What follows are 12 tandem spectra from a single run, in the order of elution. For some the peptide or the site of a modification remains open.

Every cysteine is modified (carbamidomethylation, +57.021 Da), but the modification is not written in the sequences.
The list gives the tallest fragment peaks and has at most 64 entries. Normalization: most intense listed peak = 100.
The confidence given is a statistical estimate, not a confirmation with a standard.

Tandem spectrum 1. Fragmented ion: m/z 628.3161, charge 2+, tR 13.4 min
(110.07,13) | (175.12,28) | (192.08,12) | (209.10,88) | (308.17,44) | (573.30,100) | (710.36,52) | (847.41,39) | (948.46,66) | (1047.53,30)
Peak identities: 175.12 [y1]; 573.30 [y5]; 710.36 [y6]; 847.41 [y7]; 948.46 [y8]; 1047.53 [y9]; 209.10 [b2]; 308.17 [b3]; 110.07 [H immonium]
Best match: AHVTHHPVSDR
ID confidence: almost certain, 99%
Modifications: none
Molecular formula: C53H82N20O16
Calculated mass: 1254.6218 Da
Mass error: -3.3 ppm
Intensity explained: 97%
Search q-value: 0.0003
Measured neutral mass: 1254.618 Da

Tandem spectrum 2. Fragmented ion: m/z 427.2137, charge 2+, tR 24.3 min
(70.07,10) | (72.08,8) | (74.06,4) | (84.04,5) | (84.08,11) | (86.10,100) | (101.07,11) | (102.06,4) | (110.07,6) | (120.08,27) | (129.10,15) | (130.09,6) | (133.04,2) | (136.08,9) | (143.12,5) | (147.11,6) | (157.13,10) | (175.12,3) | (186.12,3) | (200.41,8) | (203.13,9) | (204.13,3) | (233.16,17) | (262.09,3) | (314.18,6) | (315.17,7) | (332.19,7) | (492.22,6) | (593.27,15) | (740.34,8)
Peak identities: 147.11 [y1]; 204.13 [y2]; 332.19 [y3]; 492.22 [y4]; 593.27 [y5]; 740.34 [y6]; 129.10 [y1-18]; 130.09 [y1-17]; 186.12 [y2-18]; 314.18 [y3-18]; 315.17 [y3-17]; 233.16 [a2]; 262.09 [internal TC]; 74.06 [T immonium]; 84.04 [Q-17 immonium]; 84.08 [K-17 immonium]; 86.10 [L/I immonium]; 101.07 [Q immonium]; 120.08 [F immonium]; 133.04 [C(cam) immonium]
Best match: IFTCQGK
ID confidence: almost certain, 99%
Modifications: only the fixed ones
Molecular formula: C37H60N10O11S
Calculated mass: 852.4164 Da
Mass error: -4.1 ppm
Intensity explained: 79%
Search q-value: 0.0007
Measured neutral mass: 852.413 Da

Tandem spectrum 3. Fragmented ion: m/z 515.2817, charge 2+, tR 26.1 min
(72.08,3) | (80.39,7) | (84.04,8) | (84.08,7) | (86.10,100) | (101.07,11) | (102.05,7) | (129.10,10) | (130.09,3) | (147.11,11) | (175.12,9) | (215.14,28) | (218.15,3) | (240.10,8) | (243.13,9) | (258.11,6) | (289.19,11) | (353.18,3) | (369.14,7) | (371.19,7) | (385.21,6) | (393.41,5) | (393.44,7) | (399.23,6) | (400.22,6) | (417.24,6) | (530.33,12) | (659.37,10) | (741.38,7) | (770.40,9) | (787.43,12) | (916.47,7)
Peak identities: 147.11 [y1]; 218.15 [y2]; 289.19 [y3]; 417.24 [y4]; 530.33 [y5]; 659.37 [y6]; 787.43 [y7]; 916.47 [y8]; 243.13 [b2]; 371.19 [b3]; 741.38 [b6]; 129.10 [y1-18]; 130.09 [y1-17]; 399.23 [y4-18]; 400.22 [y4-17]; 770.40 [y7-17]; 385.21 [y7-18^2]; 353.18 [b3-18]; 215.14 [a2]; 240.10 [internal EQ-18]; 258.11 [internal EQ]; 84.04 [E-18 immonium]; 84.08 [K-17 immonium]; 86.10 [L/I immonium]; 101.07 [Q immonium]; 102.05 [E immonium]
Best match: IEQELQAAK
ID confidence: almost certain, 99%
Modifications: none
Molecular formula: C44H76N12O16
Calculated mass: 1028.5502 Da
Mass error: -1.3 ppm
Intensity explained: 89%
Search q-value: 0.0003
Measured neutral mass: 1028.549 Da

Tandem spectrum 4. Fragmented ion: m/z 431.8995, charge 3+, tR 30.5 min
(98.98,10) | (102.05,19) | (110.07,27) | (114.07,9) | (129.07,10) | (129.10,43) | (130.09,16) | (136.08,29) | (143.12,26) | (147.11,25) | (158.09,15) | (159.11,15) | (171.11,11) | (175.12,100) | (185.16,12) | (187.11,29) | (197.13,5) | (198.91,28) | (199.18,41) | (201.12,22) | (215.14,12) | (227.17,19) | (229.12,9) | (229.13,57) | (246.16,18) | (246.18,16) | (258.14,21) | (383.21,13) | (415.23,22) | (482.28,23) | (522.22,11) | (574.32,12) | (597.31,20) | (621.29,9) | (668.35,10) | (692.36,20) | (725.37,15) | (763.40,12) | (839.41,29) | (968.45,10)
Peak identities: 175.12 [y1]; 246.16 [y2]; 383.21 [y3]; 482.28 [y4]; 597.31 [y5]; 668.35 [y6]; 725.37 [y7]; 839.41 [y8]; 968.45 [y9]; 227.17 [b2]; 158.09 [y1-17]; 229.13 [y2-17]; 199.18 [a2]; 129.07 [internal GA]; 201.12 [internal VE-28]; 229.12 [internal VE]; 102.05 [E immonium]; 110.07 [H immonium]
Best match: LLVENGADVHAR
ID confidence: almost certain, 99%
Modifications: none
Molecular formula: C55H92N18O18
Calculated mass: 1292.6837 Da
Mass error: -5.4 ppm
Intensity explained: 54%
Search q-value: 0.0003
Measured neutral mass: 1292.677 Da

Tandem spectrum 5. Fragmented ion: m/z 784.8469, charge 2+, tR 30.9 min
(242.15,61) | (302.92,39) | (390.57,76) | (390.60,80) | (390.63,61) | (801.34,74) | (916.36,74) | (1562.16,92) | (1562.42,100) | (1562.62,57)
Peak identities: 801.34 [y7]; 916.36 [y8]; 242.15 [b2]
Best match: LQTFYDGNHSCAR
ID confidence: highly likely, 90%
Modifications: only the fixed ones
Molecular formula: C66H97N21O22S
Calculated mass: 1567.6838 Da
Mass error: -2.9 ppm
Intensity explained: 29%
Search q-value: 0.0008
Measured neutral mass: 1567.679 Da

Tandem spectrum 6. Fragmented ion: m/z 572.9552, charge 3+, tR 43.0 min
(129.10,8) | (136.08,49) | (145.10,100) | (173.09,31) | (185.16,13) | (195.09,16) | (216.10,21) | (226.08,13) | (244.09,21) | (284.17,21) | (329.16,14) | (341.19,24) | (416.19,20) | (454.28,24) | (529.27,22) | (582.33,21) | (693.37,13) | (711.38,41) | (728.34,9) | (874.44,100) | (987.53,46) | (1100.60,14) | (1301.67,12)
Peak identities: 284.17 [y2]; 341.19 [y3]; 454.28 [y4]; 582.33 [y5]; 711.38 [y6]; 874.44 [y7]; 987.53 [y8]; 1100.60 [y9]; 173.09 [b2]; 129.10 [y1-18]; 693.37 [y6-18]; 145.10 [a2]; 195.09 [internal GH]; 216.10 [internal NE-28]; 226.08 [internal NE-18]; 244.09 [internal NE]; 136.08 [Y immonium]
Best match: TANEGGSLLYEQLGHK
ID confidence: almost certain, 99%
Modifications: none
Molecular formula: C74H117N21O26
Calculated mass: 1715.8479 Da
Mass error: -2.4 ppm
Intensity explained: 86%
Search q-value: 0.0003
Measured neutral mass: 1715.844 Da

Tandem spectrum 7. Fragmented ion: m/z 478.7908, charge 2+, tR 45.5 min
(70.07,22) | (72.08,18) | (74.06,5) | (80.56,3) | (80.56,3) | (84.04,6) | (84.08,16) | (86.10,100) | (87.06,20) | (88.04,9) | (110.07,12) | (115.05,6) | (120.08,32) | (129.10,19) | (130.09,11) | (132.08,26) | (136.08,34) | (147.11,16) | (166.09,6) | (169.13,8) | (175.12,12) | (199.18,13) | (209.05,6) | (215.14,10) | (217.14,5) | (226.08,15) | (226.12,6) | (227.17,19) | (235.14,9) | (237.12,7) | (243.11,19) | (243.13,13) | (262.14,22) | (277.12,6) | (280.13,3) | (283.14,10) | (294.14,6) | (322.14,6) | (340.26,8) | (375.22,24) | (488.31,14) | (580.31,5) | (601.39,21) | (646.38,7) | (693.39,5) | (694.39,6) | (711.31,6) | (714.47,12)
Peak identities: 147.11 [y1]; 262.14 [y2]; 375.22 [y3]; 488.31 [y4]; 601.39 [y5]; 714.47 [y6]; 243.11 [b2]; 129.10 [y1-18]; 130.09 [y1-17]; 226.08 [b2-17]; 87.06 [a1]; 199.18 [internal IL-28]; 227.17 [internal IL]; 340.26 [internal ILI]; 84.04 [Q-17 immonium]; 84.08 [K-17 immonium]; 86.10 [L/I immonium]; 88.04 [D immonium]
Best match: NQILILDK
ID confidence: about even, 50%
Next best: NQILIIDK - about even, 50%
Measured neutral mass: 955.567 Da

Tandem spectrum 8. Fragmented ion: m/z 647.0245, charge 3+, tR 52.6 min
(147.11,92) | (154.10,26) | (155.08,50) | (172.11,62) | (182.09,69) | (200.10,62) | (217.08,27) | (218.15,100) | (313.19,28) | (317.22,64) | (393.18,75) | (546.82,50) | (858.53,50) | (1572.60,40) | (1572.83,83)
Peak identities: 147.11 [y1]; 218.15 [y2]; 317.22 [y3]; 858.53 [y8]; 546.82 [y10^2]; 200.10 [b2]; 313.19 [b3]; 182.09 [b2-18]; 172.11 [a2]; 217.08 [internal SE]
Best match: QAIFSVSNPHSEIVLVAK
ID confidence: highly likely, 90%
Modifications: none
Molecular formula: C88H143N23O26
Calculated mass: 1938.0575 Da
Mass error: -3.0 ppm
Intensity explained: 69%
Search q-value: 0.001
Measured neutral mass: 1938.052 Da

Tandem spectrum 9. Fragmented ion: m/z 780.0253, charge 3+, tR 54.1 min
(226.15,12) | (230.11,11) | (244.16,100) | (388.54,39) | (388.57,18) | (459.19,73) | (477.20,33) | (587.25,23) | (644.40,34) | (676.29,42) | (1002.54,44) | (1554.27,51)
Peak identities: 244.16 [y2]; 644.40 [y6]; 1002.54 [y10]; 477.20 [b4]; 676.29 [b6]; 226.15 [y2-18]; 459.19 [b4-18]; 587.25 [b5-18]; 230.11 [internal TQ]
Best match: (pyro)-QTYTQAASGDSDQGSDVSLTVPK
ID confidence: about even, 60%
Measured neutral mass: 2337.054 Da

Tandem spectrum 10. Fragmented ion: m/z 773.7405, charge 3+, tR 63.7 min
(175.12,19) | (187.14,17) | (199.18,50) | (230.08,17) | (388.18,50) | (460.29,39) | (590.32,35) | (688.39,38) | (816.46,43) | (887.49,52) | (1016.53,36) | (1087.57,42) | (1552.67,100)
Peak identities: 175.12 [y1]; 460.29 [y4]; 688.39 [y6]; 816.46 [y7]; 887.49 [y8]; 1016.53 [y9]; 1087.57 [y10]; 590.32 [b5]; 199.18 [a2]
Best match: LIEAYIIQCQAEAQEVTIAR
ID confidence: highly likely, 90%
Modifications: only the fixed ones
Molecular formula: C101H167N27O33S
Calculated mass: 2318.1940 Da
Mass error: +2.4 ppm
Intensity explained: 66%
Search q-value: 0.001
Measured neutral mass: 2318.200 Da

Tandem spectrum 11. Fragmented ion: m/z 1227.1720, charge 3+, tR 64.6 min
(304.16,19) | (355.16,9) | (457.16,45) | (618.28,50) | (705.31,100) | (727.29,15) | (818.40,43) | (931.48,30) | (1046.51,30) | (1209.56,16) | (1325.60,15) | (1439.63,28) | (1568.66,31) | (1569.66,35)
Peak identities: 304.16 [y2]; 618.28 [y5]; 705.31 [y6]; 818.40 [y7]; 931.48 [y8]; 1046.51 [y9]; 1209.56 [y10]; 1439.63 [y12]; 1568.66 [y13]; 355.16 [internal PEQ]; 457.16 [internal PDED]; 727.29 [internal PEQQED]; 1569.66 [y13 iso1]
Best match: AELGSPDEDPEQQEDEQDVEDDYDLLSGQEER
ID confidence: highly likely, 90%
Modifications: none
Molecular formula: C149H223N39O70
Calculated mass: 3678.5089 Da
Mass error: -4.0 ppm
Intensity explained: 97%
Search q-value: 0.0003
Measured neutral mass: 3678.494 Da

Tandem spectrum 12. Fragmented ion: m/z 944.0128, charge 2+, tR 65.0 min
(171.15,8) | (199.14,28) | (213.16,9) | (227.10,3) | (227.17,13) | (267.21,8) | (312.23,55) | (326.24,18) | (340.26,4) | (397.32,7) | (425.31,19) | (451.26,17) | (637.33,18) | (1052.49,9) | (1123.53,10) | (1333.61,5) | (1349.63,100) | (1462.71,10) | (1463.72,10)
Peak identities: 451.26 [y3]; 637.33 [y5]; 1052.49 [y9]; 1123.53 [y10]; 1349.63 [y12]; 1462.71 [y13]; 199.14 [b2]; 312.23 [b3]; 425.31 [b4]; 171.15 [a2]; 397.32 [a4]; 213.16 [internal VL]; 227.10 [internal PE]; 227.17 [internal LL]; 326.24 [internal VLL]; 340.26 [internal LLL]; 1463.72 [y13 iso1]
Best match: VVLLLPEATAQDADIYR
ID confidence: almost certain, 99%
Modifications: none
Molecular formula: C85H139N21O27
Calculated mass: 1886.0149 Da
Mass error: -2.1 ppm
Intensity explained: 96%
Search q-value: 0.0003
Measured neutral mass: 1886.011 Da

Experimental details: Species: Bos taurus. The study asks how infection with the parasite Theileria annulata changes the protein cargo of extracellular vesicles released by host cells. EV were isolated from a bovine lymphosarcoma cell line (BL20) and the same line infected in vitro with T. annulata (TBL20), with six biological replicates each, and compared by label-free proteomics. Recorded for this sample: strain: TBL20 (BL20 infected with Theileria annulata Hissar); material: extracellular vesicles from culture supernatant; treatment: Theileria annulata infection; time: 12 hours conditioning; medium: RPMI with 20% EV-depleted fetal calf serum; extract: ultracentrifugation EV pellet, tryptic digest. The proteins had been digested by trypsin. Instrument: Q Exactive.